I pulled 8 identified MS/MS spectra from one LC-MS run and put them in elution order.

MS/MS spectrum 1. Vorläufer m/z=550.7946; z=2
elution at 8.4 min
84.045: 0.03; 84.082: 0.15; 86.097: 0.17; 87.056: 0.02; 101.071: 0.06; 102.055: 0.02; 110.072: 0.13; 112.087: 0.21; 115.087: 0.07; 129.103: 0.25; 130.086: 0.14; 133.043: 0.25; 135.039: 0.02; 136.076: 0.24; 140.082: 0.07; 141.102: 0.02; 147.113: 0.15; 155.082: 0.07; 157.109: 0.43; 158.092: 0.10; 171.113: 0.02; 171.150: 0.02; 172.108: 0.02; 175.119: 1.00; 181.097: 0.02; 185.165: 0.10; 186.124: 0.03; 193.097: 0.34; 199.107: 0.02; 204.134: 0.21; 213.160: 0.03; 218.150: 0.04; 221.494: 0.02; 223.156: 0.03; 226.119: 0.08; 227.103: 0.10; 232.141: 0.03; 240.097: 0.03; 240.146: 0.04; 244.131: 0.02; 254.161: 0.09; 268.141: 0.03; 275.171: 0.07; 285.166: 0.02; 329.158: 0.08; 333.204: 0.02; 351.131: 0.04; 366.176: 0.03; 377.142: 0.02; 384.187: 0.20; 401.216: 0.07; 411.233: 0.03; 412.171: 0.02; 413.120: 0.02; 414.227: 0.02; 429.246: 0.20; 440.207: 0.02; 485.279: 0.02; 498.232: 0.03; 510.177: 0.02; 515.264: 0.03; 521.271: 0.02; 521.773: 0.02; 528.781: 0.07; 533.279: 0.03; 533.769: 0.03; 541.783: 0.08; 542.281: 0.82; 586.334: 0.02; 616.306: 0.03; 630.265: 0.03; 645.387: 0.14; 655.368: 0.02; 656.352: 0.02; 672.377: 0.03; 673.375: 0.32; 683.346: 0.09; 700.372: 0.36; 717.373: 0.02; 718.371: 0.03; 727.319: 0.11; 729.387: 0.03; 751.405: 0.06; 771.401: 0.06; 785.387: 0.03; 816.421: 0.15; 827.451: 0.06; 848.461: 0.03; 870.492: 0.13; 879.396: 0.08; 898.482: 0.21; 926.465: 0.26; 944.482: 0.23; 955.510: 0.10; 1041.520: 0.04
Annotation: 84.045 -> imm E-H2O, 86.097 -> imm L/I, 87.056 -> imm N, 101.071 -> imm Q, 102.055 -> imm E, 112.087 -> imm R-NH3, 157.109 -> y1-H2O, 158.092 -> y1-NH3, 175.119 -> y1, 268.141 -> b2-NH3, 285.166 -> b2, 384.187 -> y3-NH3, 401.216 -> y3, 485.279 -> b4, 498.232 -> y4-NH3, 515.264 -> y4, 541.783 -> parent-H2O²⁺, 542.281 -> parent-NH3²⁺, 586.334 -> b5, 616.306 -> y5, 672.377 -> a6, 683.346 -> b6-NH3, 700.372 -> b6, 729.387 -> y6, 816.421 -> y7, 926.465 -> b8, 944.482 -> y8
Best hit: RQSITNPER
Estimated confidence: 99%
Other contenders: none in contention
Calculated mass: 1099.5734 Da; Protein's organism: Myxococcus xanthus
Looks chimeric with: RPPPPGAPGAGK (2+), giving 147.113 -> y1, 204.134 -> y2, 254.161 -> b2, 275.171 -> y3, 429.246 -> y5, 673.375 -> b7, 751.405 -> y9, 827.451 -> b9, 848.461 -> y10, 955.510 -> b11

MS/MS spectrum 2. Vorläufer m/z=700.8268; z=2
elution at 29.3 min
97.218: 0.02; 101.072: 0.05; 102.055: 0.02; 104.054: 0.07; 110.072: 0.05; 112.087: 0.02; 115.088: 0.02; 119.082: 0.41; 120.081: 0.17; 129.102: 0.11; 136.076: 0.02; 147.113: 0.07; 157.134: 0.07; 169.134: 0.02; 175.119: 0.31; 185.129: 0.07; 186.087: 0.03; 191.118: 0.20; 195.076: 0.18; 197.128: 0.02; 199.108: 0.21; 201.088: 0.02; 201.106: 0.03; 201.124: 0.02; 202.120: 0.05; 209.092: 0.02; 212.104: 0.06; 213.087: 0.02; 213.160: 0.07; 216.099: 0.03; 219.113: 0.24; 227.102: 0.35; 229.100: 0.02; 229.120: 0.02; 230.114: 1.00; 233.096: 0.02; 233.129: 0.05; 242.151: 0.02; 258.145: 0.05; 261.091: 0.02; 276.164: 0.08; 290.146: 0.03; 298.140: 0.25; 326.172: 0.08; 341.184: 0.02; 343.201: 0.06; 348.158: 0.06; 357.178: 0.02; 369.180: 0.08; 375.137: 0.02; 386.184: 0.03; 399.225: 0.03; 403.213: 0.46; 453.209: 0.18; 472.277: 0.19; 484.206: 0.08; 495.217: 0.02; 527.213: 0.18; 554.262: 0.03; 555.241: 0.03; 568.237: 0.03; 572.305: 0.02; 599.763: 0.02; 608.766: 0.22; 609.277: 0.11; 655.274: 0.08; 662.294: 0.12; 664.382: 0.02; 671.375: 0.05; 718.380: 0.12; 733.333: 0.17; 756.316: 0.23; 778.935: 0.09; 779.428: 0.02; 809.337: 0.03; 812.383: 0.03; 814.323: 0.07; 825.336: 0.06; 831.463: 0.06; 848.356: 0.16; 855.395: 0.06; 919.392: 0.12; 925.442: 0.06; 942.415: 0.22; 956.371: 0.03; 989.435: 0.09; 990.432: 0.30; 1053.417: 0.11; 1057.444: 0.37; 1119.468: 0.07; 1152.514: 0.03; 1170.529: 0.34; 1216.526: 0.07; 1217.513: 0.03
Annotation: 102.055 -> imm E, 104.054 -> imm M, 112.087 -> imm R-NH3, 157.134 -> a2, 175.119 -> y1, 185.129 -> b2, 216.099 -> internal-AGS, 298.140 -> internal-APE, 369.180 -> internal-APEA, 386.184 -> y3-NH3, 403.213 -> y3, 484.206 -> internal-PEAAD, 555.241 -> internal-PEAADA, 599.763 -> y12-H2O²⁺, 608.766 -> y12²⁺, 662.294 -> y6, 733.333 -> y7, 848.356 -> y8, 919.392 -> y9, 990.432 -> y10, 1119.468 -> y11, 1216.526 -> y12
Best hit: LAPEAADAGSDPMR
Estimated confidence: 99%
Other contenders: none in contention
Calculated mass: 1399.6402 Da; Protein's organism: Myxococcus xanthus
Looks chimeric with: TQIDSVTSDYDR (2+), giving 230.114 -> b2, 290.146 -> y2, 453.209 -> y3, 568.237 -> y4, 756.316 -> y6, 942.415 -> y8, 1057.444 -> y9, 1170.529 -> y10

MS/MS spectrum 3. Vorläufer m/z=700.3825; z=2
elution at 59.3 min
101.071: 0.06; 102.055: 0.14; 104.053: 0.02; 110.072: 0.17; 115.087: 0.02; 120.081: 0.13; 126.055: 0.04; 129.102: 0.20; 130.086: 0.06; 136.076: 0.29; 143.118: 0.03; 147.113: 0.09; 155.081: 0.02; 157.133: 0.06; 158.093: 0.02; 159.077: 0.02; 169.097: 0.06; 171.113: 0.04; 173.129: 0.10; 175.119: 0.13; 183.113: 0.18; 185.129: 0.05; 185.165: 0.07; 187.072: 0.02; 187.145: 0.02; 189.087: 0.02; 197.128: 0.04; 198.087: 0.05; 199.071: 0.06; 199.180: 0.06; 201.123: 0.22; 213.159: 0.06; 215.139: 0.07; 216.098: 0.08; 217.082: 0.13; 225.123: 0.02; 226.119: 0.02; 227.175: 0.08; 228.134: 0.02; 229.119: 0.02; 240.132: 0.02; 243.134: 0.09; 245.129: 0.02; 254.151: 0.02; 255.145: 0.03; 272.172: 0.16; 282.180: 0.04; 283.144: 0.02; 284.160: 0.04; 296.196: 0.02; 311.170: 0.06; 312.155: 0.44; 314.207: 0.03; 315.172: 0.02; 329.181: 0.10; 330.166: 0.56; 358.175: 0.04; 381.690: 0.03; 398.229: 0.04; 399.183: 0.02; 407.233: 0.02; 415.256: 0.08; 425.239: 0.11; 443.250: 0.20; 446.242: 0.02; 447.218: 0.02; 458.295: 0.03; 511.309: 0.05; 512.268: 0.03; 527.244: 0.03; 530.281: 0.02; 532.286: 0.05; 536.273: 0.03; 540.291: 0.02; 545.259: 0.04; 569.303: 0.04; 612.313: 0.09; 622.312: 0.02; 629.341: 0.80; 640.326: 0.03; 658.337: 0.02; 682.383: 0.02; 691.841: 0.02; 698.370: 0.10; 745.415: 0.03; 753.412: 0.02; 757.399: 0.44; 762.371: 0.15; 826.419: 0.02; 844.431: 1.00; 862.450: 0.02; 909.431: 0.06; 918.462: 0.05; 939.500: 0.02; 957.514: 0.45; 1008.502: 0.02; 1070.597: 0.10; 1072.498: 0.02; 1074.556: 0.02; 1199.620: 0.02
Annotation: 102.055 -> imm E, 136.076 -> imm Y, 158.093 -> y1-NH3, 169.097 -> internal-AP, 173.129 -> a2, 175.119 -> y1, 183.113 -> b2-H2O, 189.087 -> internal-SE-CO, 198.087 -> internal-SGA-H2O, 199.071 -> internal-SE-H2O, 199.180 -> internal-LL-CO, 201.123 -> b2, 215.139 -> internal-EL-CO, 216.098 -> internal-SGA, 217.082 -> internal-SE, 225.123 -> internal-EL-H2O, 226.119 -> internal-GAP, 227.175 -> internal-LL, 243.134 -> internal-EL, 255.145 -> y2-NH3, 272.172 -> y2, 296.196 -> internal-LLS-H2O, 312.155 -> b3-H2O, 314.207 -> internal-LLS, 329.181 -> internal-LSGA, 330.166 -> b3, 358.175 -> internal-PPY, 415.256 -> a4, 425.239 -> b4-H2O, 443.250 -> b4, 532.286 -> y4, 612.313 -> y5-NH3, 629.341 -> y5, 682.383 -> b7-H2O, 753.412 -> b8-H2O, 757.399 -> y7, 826.419 -> y8-H2O, 844.431 -> y8, 939.500 -> y9-H2O, 957.514 -> y9, 1070.597 -> y10
Best hit: LSELLSGAPPYPR
Estimated confidence: 99%
Other contenders: none in contention
Calculated mass: 1398.7507 Da; Protein's organism: Myxococcus xanthus

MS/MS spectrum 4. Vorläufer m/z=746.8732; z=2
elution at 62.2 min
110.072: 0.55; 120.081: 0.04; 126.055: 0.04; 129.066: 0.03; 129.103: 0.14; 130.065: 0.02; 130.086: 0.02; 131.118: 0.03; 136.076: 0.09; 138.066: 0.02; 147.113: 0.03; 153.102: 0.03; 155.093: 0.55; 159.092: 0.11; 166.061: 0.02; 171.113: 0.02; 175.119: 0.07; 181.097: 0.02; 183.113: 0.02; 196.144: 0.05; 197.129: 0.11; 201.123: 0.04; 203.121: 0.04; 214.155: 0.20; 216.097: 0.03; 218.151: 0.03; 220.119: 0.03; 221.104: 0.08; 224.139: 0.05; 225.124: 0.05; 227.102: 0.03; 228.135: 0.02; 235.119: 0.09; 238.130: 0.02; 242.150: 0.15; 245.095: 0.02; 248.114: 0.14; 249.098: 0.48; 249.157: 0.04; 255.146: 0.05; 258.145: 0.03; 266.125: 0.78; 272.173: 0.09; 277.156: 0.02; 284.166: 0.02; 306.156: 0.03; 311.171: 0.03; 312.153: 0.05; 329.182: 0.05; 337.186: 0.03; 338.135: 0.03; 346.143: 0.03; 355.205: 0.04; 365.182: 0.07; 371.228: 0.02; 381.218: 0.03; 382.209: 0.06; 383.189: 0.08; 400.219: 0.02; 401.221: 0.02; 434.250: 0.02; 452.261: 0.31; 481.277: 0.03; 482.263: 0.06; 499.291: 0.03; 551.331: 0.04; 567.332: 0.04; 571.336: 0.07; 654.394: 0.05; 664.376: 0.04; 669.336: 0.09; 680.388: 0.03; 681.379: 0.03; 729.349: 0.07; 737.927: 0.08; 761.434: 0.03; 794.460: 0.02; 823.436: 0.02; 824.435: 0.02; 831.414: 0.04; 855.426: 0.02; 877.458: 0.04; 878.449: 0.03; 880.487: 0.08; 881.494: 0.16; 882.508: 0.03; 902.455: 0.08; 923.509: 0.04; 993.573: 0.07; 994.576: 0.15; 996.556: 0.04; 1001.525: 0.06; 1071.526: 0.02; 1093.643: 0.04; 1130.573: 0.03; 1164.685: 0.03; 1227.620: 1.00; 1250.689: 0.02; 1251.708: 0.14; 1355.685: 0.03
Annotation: 110.072 -> imm H, 159.092 -> imm W, 171.113 -> internal-VA, 175.119 -> y1, 227.102 -> internal-PE, 238.130 -> a2, 248.114 -> b2-H2O, 249.098 -> b2-NH3, 255.146 -> y2-NH3, 266.125 -> b2, 272.173 -> y2, 571.336 -> y4, 669.336 -> y11-H2O²⁺, 831.414 -> y6, 902.455 -> y7, 1001.525 -> y8, 1130.573 -> y9, 1227.620 -> y10, 1355.685 -> y11
Best hit: HQPEVAMEWLPR
Estimated confidence: 99%
Other contenders: none in contention
Calculated mass: 1491.7293 Da; Protein's organism: Myxococcus xanthus

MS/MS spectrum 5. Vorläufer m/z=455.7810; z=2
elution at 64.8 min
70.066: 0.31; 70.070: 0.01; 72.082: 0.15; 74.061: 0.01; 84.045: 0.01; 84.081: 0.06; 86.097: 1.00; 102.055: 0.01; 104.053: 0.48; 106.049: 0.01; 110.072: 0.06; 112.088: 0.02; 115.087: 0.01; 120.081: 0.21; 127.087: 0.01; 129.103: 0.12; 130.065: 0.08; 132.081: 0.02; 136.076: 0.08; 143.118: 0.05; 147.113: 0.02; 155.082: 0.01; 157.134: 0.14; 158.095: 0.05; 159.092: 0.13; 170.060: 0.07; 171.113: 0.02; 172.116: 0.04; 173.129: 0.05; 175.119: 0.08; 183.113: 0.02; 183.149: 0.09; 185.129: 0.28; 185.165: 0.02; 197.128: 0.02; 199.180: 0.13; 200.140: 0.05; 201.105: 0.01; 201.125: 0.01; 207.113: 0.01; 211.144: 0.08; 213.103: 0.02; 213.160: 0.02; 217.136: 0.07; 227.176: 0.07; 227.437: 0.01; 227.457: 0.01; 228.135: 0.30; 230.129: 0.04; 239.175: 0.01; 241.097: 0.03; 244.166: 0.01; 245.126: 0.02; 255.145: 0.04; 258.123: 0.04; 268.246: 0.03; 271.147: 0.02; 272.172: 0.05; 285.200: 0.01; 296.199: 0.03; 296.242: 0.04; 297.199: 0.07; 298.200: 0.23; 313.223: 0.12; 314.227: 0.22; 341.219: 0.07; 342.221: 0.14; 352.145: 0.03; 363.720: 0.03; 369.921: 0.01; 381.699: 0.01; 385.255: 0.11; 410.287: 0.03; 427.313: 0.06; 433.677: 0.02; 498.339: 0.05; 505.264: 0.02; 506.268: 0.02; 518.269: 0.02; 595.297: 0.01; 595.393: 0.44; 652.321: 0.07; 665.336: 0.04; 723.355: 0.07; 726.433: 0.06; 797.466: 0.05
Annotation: 70.066 -> imm P, 86.097 -> imm L/I, 104.053 -> imm M, 112.088 -> imm R-NH3, 157.134 -> a2, 158.095 -> y1-NH3, 175.119 -> y1, 183.149 -> internal-PI-CO, 185.129 -> b2, 199.180 -> internal-IL-CO, 211.144 -> internal-PI, 227.176 -> internal-IL, 255.145 -> y2-NH3, 272.172 -> y2, 298.200 -> y5²⁺, 363.720 -> y6²⁺, 385.255 -> y3, 498.339 -> y4, 595.393 -> y5, 726.433 -> y6, 797.466 -> y7
Best hit: LAMPILPR
Estimated confidence: 99%
Other contenders: none in contention
Calculated mass: 909.5470 Da; Protein's organism: Myxococcus xanthus

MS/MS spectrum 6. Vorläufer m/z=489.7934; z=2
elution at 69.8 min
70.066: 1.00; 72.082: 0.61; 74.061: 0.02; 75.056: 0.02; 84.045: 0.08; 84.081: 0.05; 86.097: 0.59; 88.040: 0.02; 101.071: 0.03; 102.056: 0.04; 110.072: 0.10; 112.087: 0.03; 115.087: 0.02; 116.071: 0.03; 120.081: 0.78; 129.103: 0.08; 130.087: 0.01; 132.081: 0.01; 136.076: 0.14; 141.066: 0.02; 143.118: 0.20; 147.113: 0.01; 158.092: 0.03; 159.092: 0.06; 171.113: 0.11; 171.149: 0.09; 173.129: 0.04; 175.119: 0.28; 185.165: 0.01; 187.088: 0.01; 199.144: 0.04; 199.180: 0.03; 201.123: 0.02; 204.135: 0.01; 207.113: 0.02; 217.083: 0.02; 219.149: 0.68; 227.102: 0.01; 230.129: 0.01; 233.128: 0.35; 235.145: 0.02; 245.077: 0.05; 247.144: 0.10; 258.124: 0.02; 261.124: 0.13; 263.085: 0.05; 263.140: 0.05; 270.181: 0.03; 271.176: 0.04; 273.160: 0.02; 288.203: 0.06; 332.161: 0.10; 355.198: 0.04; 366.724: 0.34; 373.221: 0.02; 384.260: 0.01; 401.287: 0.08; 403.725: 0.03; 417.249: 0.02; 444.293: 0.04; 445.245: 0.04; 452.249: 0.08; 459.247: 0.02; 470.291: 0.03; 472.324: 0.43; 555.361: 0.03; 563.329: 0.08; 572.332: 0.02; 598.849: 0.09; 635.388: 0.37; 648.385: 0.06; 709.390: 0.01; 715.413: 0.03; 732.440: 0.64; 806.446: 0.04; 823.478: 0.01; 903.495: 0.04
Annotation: 70.066 -> imm P, 72.082 -> imm V, 86.097 -> imm L/I, 112.087 -> imm R-NH3, 120.081 -> imm F, 136.076 -> imm Y, 158.092 -> y1-NH3, 175.119 -> y1, 219.149 -> a2, 233.128 -> internal-PY-CO, 247.144 -> b2, 261.124 -> internal-PY, 271.176 -> y2-NH3, 288.203 -> y2, 332.161 -> internal-PYA, 366.724 -> y6²⁺, 384.260 -> y3-NH3, 401.287 -> y3, 445.245 -> internal-PYAL, 472.324 -> y4, 635.388 -> y5, 715.413 -> y6-NH3, 732.440 -> y6
Best hit: FVPYALLR
Estimated confidence: 99%
Other contenders: none in contention
Calculated mass: 977.5698 Da; Protein's organism: Myxococcus xanthus
Looks chimeric with: VVLSLGQDEIPPHLHFR (4+), giving 199.144 -> b2, 459.247 -> y3, 572.332 -> y4, 709.390 -> y5, 806.446 -> y6, 903.495 -> y7

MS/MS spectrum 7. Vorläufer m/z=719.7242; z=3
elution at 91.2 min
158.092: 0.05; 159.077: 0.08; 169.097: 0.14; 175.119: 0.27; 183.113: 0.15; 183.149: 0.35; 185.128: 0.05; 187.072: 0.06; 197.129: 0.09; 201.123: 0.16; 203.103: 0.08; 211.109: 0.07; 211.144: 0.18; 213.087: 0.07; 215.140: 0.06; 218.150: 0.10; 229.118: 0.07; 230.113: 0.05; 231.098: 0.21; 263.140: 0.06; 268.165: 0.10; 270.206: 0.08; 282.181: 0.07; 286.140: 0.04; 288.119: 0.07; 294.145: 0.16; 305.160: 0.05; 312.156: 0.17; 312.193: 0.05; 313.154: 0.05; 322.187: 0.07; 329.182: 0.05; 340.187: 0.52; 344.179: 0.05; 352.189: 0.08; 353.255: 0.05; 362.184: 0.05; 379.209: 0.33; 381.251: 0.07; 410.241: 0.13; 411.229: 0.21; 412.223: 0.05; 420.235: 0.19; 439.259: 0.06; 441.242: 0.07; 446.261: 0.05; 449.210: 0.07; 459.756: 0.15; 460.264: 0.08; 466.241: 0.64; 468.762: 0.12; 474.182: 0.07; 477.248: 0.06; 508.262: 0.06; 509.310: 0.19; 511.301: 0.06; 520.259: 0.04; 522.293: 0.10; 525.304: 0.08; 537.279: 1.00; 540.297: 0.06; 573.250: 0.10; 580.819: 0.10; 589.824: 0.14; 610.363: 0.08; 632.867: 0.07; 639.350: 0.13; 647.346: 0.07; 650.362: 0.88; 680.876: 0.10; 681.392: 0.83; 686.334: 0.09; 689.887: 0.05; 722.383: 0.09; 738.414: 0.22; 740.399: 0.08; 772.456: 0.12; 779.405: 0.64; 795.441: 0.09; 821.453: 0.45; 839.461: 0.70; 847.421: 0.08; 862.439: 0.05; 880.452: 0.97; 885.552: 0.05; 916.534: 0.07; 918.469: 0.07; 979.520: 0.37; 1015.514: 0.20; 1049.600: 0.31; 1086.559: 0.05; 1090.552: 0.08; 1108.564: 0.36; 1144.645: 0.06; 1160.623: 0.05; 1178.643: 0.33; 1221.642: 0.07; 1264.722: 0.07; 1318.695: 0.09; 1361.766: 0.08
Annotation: 158.092 -> y1-NH3, 159.077 -> internal-AS, 169.097 -> internal-PA, 175.119 -> y1, 183.113 -> internal-VT-H2O, 183.149 -> internal-PI-CO, 185.128 -> internal-AI, 197.129 -> b2, 201.123 -> internal-VT, 203.103 -> internal-TE-CO, 211.109 -> internal-EV-H2O, 211.144 -> internal-PI, 213.087 -> internal-TE-H2O, 229.118 -> internal-EV, 230.113 -> internal-QT, 231.098 -> internal-TE, 268.165 -> b3, 282.181 -> internal-PAI, 305.160 -> y2-NH3, 312.193 -> internal-TPI, 322.187 -> y2, 329.182 -> internal-IASG, 340.187 -> internal-PIE, 344.179 -> internal-TEI, 353.255 -> a4, 362.184 -> y3-NH3, 379.209 -> y3, 381.251 -> b4, 410.241 -> internal-PAIQ, 439.259 -> internal-PIEV, 449.210 -> y4-NH3, 466.241 -> y4, 509.310 -> b5, 537.279 -> y5, 639.350 -> internal-PAIQTQ, 650.362 -> y6, 738.414 -> b7, 779.405 -> y7, 821.453 -> b8-H2O, 839.461 -> b8, 862.439 -> y8-H2O, 880.452 -> y8, 979.520 -> y9, 1049.600 -> b10, 1090.552 -> y10-H2O, 1108.564 -> y10, 1160.623 -> b11-H2O, 1178.643 -> b11, 1221.642 -> y11, 1318.695 -> y12
Best hit: VPAIQTQTPIEVTEIASGFR
Estimated confidence: 98%
Other contenders: none in contention
Calculated mass: 2156.1477 Da; Protein's organism: Myxococcus xanthus

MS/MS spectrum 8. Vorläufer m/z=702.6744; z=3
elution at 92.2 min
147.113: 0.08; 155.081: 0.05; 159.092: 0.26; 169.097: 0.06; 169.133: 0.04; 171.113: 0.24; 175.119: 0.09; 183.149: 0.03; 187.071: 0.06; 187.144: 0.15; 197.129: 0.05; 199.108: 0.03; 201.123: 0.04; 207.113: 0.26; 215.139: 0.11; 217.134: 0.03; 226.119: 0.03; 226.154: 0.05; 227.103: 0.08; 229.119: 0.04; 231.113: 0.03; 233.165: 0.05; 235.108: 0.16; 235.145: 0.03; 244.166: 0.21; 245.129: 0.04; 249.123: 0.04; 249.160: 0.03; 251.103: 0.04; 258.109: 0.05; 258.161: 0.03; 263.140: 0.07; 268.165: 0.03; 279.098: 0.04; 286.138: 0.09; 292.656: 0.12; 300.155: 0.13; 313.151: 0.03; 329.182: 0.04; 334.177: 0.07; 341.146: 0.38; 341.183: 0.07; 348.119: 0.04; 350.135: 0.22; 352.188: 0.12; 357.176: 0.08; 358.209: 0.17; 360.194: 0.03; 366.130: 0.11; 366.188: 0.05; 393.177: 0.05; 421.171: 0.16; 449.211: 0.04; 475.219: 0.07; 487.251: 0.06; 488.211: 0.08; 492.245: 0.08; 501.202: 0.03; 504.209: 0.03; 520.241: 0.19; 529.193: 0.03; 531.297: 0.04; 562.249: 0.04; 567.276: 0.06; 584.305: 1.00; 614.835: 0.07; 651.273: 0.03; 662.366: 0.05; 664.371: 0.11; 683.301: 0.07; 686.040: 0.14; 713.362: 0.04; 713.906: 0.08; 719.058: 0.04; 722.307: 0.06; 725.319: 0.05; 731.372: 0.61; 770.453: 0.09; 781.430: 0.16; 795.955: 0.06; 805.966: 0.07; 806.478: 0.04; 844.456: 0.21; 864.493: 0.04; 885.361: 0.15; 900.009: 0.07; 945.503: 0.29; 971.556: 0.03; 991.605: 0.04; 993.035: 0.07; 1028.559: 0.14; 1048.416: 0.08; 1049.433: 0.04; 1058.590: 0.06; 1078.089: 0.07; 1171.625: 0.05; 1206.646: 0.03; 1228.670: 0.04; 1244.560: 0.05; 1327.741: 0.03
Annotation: 147.113 -> y1, 171.113 -> internal-AV, 187.071 -> internal-AD, 187.144 -> internal-LT-CO, 197.129 -> internal-LT-H2O, 199.108 -> internal-PE-CO, 207.113 -> a2, 215.139 -> internal-LT, 217.134 -> internal-FP-CO, 226.154 -> y2-H2O, 227.103 -> internal-PE, 235.108 -> b2, 235.145 -> internal-VY-CO, 244.166 -> y2, 245.129 -> internal-FP, 251.103 -> internal-YS, 258.109 -> internal-ADA, 263.140 -> internal-VY, 279.098 -> internal-DY, 286.138 -> internal-DAV, 292.656 -> y5²⁺, 334.177 -> internal-AVY, 341.146 -> internal-PEN, 341.183 -> y3-NH3, 348.119 -> internal-YSD-H2O, 350.135 -> b3, 357.176 -> internal-ADAV, 358.209 -> y3, 366.130 -> internal-YSD, 366.188 -> y6²⁺, 393.177 -> a4, 421.171 -> b4, 487.251 -> y4, 488.211 -> internal-FPEN, 492.245 -> a5, 520.241 -> b5, 529.193 -> internal-YSDY, 567.276 -> y5-NH3, 584.305 -> y5, 683.301 -> b6, 713.362 -> y6-H2O, 731.372 -> y6, 844.456 -> y7, 885.361 -> b8, 945.503 -> y8, 1048.416 -> b9, 1058.590 -> y9
Best hit: YADAVYSDYLTLFPENPK
Estimated confidence: 99%
Other contenders: none in contention
Calculated mass: 2104.9993 Da; Protein's organism: Myxococcus xanthus

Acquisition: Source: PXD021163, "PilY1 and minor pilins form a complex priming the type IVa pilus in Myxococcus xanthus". The sample originates from Myxococcus xanthus DK 1622. Conditions of this sample: strain: DK1622 derivative. Enzyme: trypsin. MS used: Q Exactive.